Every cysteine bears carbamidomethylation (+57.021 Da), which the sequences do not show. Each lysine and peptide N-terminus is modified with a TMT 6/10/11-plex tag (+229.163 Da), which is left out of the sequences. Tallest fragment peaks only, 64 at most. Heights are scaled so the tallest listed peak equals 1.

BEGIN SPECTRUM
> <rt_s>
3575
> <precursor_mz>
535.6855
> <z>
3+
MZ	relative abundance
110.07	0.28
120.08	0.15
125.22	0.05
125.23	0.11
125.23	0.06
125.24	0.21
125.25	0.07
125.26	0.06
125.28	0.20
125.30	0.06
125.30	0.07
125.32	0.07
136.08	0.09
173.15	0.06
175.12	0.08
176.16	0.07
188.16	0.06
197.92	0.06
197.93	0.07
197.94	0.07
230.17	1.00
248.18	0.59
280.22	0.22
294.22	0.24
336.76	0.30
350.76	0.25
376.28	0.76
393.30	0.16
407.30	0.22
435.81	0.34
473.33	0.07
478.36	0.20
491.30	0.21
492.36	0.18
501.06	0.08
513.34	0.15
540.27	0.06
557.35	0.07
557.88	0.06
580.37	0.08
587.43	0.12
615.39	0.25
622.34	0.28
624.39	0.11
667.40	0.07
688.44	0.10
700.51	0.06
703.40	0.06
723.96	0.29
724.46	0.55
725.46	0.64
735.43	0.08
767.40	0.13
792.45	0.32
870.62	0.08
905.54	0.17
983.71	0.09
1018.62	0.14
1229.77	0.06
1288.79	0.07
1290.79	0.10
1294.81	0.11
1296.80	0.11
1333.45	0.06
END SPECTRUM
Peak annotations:
y1 +K: 376.28
y2 +D: 491.30
y3 +M: 622.34
y4 +L: 735.43
y5 +G: 792.45
y6 +L: 905.54
y7 +I: 1018.62
b1 +K: 587.43
b1²⁺: 294.22
b2 +I: 700.51
b2²⁺: 350.76
b3²⁺ +L: 407.30
b4 +G: 870.62
b4²⁺: 435.81
b5 +L: 983.71
b5²⁺: 492.36
b6²⁺ +M: 557.88
b7 +D: 1229.77
b7²⁺: 615.39
tag ion: 230.17
Candidate: KILGLMDK (prob. 99%)
PTMs: only the fixed ones
Chemical formula: C65[13C]12H136N13[15N]3O17S
Share of listed intensity explained: 44%
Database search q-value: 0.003
Species: Gadus morhua
Specificity: one end was not made by the enzyme
Order not fixed by the main ion series: none

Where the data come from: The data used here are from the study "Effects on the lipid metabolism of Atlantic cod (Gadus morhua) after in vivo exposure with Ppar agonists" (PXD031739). The specimen is from Gadus morhua. Juvenile male Atlantic cod were injected with the Ppar agonists WY-14,643 or GW501516 at low and high dose, or with solvent control. Liver proteomics with TMT 10-plex labelling was used to study effects on lipid metabolism. The protease here was trypsin. Spectra were acquired by HCD fragmentation; the instrument was Q Exactive.